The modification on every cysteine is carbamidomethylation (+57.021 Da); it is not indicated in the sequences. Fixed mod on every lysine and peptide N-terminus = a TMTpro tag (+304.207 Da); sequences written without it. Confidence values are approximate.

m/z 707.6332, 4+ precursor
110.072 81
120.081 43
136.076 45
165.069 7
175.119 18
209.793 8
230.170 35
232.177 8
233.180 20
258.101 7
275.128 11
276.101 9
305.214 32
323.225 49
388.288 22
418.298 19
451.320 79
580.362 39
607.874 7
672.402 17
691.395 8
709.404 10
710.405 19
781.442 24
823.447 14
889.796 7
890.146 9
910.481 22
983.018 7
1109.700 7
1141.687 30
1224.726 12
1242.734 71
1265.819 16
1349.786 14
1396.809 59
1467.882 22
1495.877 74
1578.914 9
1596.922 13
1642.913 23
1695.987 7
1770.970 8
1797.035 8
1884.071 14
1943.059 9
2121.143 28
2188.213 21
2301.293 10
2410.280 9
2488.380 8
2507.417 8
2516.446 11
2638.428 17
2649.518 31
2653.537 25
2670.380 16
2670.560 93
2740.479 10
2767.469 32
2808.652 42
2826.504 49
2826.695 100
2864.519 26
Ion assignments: 120.08 immonium F; 305.21 intact tag; 451.32 y1; 580.36 y2; 691.40 y3-H2O; 709.40 y3; 823.45 y4; 910.48 y5; 1141.69 b4; 1224.73 b5-H2O; 1242.73 b5; 1396.81 b7; 1467.88 a8; 1495.88 b8; 1578.91 b9-CH4SO; 1642.91 b9; 1770.97 b10
Possible identities:
  QKFETPGVM(ox)QFSNEEK (prob. 99%)
PTMs: oxidation on M9; Calculated monoisotopic mass: 2826.5044 Da; Precursor error: -0.2 ppm; Bond coverage: 11 of 15; Organism: Python bivittatus; Neutral mass: 2826.504 Da

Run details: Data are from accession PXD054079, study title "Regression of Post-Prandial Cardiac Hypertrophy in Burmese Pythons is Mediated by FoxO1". Sample organism: Python bivittatus. Sample details: material: heart ventricle tissue; mixed: pooled feeding timepoints (TMT multiplex). The proteins were cleaved with trypsin. Acquired on Q Exactive HF-X. Charge deconvolution was applied to those fragments whose charge was readable.